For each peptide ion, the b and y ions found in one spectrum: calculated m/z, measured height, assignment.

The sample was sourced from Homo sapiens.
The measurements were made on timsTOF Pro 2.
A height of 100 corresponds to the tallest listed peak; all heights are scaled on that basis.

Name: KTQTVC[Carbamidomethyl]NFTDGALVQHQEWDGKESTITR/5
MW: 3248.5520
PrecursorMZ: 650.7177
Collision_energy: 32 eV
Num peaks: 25
446.248 95 y8++
490.237 49 b8++
490.298 54 y4+
503.762 41 y9++
558.325 28 b5+
577.330 9 y5+
596.801 22 y10++
661.323 69 y11++
706.373 21 y6+
718.355 21 b6+
725.352 20 y12++
768.380 36 b14++
793.882 56 y13++
832.398 100 b7+
832.409 36 b15++
857.911 20 y14++
891.489 22 y8+
900.939 9 b16++
907.445 9 y15++
963.987 50 y16++
979.467 56 b8+
1006.516 9 y9+
1192.596 10 y10+
1321.638 22 y11+
1380.638 21 b24++

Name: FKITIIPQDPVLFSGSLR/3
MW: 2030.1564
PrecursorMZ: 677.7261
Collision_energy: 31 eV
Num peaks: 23
276.171 48 b2+
333.682 100 y6++
389.255 27 b3+
432.257 67 y4+
488.285 12 y9++
490.302 71 b4+
519.289 57 y5+
528.808 43 b9++
545.798 48 y10++
577.334 32 b10++
603.386 97 b5+
658.354 43 y12++
666.357 46 y6+
714.896 33 y13++
716.471 49 b6+
779.441 63 y7+
878.504 40 y16++
878.509 33 y8+
942.551 56 y17++
975.562 58 y9+
1056.609 25 b9+
1090.589 10 y10+
1365.814 28 b12+

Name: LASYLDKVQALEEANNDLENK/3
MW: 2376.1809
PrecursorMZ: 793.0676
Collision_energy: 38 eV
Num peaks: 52
185.128 19 b2+
261.156 30 y2+
272.160 36 b3+
390.198 65 y3+
396.219 13 b7++
423.701 10 y7++
435.224 55 b4+
445.753 13 b8++
459.220 30 y8++
503.282 100 y4+
509.782 57 b9++
523.741 6 y9++
545.301 49 b10++
548.308 43 b5+
588.262 10 y10++
601.843 12 b11++
618.309 58 y5+
663.335 34 b6+
666.364 11 b12++
680.323 14 y12++
730.885 11 b13++
732.352 82 y6+
766.404 11 b14++
791.430 17 b7+
793.886 3 y14++
823.425 14 b15++
846.395 89 y7+
857.934 13 y15++
880.447 21 b16++
890.498 38 b8+
915.447 38 y16++
917.432 74 y8+
937.960 6 b17++
971.989 38 y17++
994.502 5 b18++
1018.557 38 b9+
1046.475 85 y9+
1053.521 28 y18++
1089.594 56 b10+
1097.037 64 y19++
1116.045 12 b20++
1132.556 51 y20++
1175.517 95 y10+
1202.678 18 b11+
1288.602 17 y11+
1331.721 3 b12+
1359.639 22 y12+
1460.763 15 b13+
1487.697 14 y13+
1531.800 3 b14+
1586.766 7 y14+
1645.843 5 b15+

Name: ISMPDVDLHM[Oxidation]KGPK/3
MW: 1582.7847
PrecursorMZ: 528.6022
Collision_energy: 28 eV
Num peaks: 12
301.187 71 y3+
520.781 45 y9++
576.317 64 y5+
578.295 100 y10++
626.821 24 y11++
643.312 9 b6+
692.342 19 y12++
713.376 10 y6+
735.858 42 y13++
826.460 23 y7+
941.487 9 y8+
1252.635 36 y11+

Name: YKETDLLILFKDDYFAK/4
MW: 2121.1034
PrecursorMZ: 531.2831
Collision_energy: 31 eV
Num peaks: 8
517.253 87 y8++
573.795 18 y9++
643.309 70 y5+
750.367 45 b6+
758.336 100 y6+
863.451 14 b7+
886.430 55 y7+
1033.499 31 y8+

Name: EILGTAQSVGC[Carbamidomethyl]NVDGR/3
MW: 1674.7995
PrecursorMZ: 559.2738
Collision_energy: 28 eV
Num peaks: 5
347.167 76 y3+
389.169 15 y7++
446.236 65 y4+
777.331 66 y7+
963.431 100 y9+

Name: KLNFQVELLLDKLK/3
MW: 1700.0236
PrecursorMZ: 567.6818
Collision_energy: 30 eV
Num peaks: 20
260.197 47 y2+
308.705 100 y5++
316.182 47 b5++
356.229 12 b3+
365.716 13 b6++
388.292 82 y3+
430.237 55 b7++
503.298 43 b4+
503.319 97 y4+
616.403 61 y5+
631.356 83 b5+
729.487 73 y6+
730.425 65 b6+
730.430 39 y12++
842.571 74 y7+
859.467 59 b7+
971.614 12 y8+
972.551 49 b8+
1070.682 24 y9+
1085.635 57 b9+

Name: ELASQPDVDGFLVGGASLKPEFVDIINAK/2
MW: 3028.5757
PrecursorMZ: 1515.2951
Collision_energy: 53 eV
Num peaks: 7
558.361 47 y5+
673.388 67 y6+
741.341 27 b7+
955.437 44 b9+
1145.620 22 y10+
1273.715 100 y11+
1658.911 18 y16+

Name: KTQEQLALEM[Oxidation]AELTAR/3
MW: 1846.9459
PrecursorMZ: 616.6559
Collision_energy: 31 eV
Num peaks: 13
347.204 100 y3+
404.205 23 y7++
460.288 48 y4+
487.251 10 b4+
589.330 44 y5+
594.800 49 b10++
615.310 11 b5+
660.367 64 y6+
728.394 12 b6+
799.431 32 b7+
807.403 58 y7+
912.515 54 b8+
1041.557 21 b9+